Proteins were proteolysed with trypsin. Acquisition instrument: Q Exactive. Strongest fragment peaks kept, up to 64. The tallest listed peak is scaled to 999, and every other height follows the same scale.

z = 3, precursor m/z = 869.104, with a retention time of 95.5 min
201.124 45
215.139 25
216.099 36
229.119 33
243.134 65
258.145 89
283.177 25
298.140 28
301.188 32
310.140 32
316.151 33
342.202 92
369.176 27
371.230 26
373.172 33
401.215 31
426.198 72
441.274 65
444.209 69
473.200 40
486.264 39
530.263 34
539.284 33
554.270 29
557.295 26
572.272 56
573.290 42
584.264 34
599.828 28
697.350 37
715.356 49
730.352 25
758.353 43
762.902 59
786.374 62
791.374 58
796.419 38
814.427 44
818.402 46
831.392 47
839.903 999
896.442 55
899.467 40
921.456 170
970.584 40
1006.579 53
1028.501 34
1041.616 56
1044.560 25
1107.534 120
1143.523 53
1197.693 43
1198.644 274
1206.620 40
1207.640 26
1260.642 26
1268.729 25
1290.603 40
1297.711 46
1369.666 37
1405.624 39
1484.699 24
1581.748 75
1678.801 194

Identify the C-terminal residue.
Arginine, i.e. R.

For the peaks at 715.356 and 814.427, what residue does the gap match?
Delta = 99.071; match: valine (V) (residue mass 99.068).

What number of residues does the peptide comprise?
Peptide length = 24 residues.

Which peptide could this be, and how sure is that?
AGSIDLSAVIPPDYVWPNHATPER
Assignment confidence: very strong

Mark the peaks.
839.903: y14(2+)
1678.801: y14
921.456: y8
1107.534: y9
342.202: IDL internal
258.145: GSI internal
1581.748: y13
426.198: b5-H2O
444.209: b5
791.374: y13(2+)
572.272: PPDYV internal
896.442: y15(2+)
715.356: b8
831.392: y14-NH3(2+)
201.124: SI internal
814.427: b9
758.353: PPDYVW internal
796.419: b9-H2O
1369.666: y11
697.350: b8-H2O
216.099: b3
229.119: ID internal
539.284: b6-H2O
316.151: SID internal
373.172: GSID internal
310.140: PPD internal
401.215: y3
554.270: y9(2+)
298.140: SID-H2O internal
371.230: LSAV internal
557.295: b6
1484.699: y12